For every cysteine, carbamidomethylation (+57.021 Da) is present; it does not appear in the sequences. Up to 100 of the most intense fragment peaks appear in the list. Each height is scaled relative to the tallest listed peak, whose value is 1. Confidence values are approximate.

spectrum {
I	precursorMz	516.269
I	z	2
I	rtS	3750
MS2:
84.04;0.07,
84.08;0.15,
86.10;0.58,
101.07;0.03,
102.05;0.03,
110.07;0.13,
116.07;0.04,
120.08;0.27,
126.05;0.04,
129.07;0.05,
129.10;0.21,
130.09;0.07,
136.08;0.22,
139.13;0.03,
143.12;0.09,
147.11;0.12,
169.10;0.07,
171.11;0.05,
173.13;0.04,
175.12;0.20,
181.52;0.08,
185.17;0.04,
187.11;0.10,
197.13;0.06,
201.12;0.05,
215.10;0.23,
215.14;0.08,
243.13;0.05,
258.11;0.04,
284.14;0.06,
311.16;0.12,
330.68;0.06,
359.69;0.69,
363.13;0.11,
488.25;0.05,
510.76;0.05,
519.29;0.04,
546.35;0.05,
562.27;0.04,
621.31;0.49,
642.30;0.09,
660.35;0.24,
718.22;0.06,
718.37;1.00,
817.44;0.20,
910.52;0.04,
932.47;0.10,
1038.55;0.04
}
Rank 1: VDVPPYWR 0.99
Formula: C50H70N12O12
Calculated monoisotopic mass: 1030.5236 Da
Share of listed intensity explained: 51%
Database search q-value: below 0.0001
Protein's organism: Toxoplasma gondii
Residues the ladder does not order: P5-W7
Explained peaks: {"136.08": "Imm-Y", "175.12": "y1", "187.11": "a2", "197.13": "int VP", "215.10": "b2", "311.16": "y4^2+", "359.69": "y5^2+", "621.31": "y4", "718.37": "y5", "817.44": "y6", "932.47": "y7"}

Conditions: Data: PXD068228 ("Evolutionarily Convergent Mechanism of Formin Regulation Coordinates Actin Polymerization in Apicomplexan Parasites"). Sample organism: Toxoplasma gondii ME49. Sample details: strain: ME49; extract: in-gel tryptic digest. Proteins were cut into peptides with trypsin. Source instrument: Orbitrap Eclipse.